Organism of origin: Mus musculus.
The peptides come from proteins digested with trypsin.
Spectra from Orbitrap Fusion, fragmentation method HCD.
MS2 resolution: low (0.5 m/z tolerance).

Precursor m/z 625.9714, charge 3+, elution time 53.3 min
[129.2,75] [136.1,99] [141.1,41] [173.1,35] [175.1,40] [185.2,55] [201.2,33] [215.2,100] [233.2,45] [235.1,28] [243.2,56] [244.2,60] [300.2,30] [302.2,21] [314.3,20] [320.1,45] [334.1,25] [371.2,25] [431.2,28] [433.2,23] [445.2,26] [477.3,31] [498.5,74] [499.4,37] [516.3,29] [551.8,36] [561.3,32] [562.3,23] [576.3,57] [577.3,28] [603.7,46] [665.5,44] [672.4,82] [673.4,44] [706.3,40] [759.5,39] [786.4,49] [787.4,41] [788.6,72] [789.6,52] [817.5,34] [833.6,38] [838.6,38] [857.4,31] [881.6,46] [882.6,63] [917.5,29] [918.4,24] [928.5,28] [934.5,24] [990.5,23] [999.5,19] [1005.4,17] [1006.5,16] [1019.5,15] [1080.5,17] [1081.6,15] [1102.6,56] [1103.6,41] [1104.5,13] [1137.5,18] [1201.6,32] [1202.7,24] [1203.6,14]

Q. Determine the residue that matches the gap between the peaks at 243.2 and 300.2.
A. The separation is 57.0, consistent with glycine (G) at residue mass 57.0.

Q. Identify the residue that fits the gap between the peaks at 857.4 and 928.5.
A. Taking the difference yields 71.1, in agreement with alanine (A), residue mass 71.0.

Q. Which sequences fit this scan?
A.
  IEGDM[Oxidation]IVCAAYAHELPK | 99%

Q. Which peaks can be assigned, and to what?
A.
215.2: a2
136.1: immonium Y
129.2: y1-H2O
244.2: y2
243.2: b2
1102.6: y10
1103.6: y10 M+1
551.8: y10²⁺
817.5: y15²⁺
1201.6: y11
857.4: y7
300.2: b3
928.5: y8
334.1: y9³⁺
1202.7: y11 M+1
999.5: y9
1019.5: b10

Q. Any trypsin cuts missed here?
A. It has none.

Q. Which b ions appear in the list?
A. b2, b3 and b10.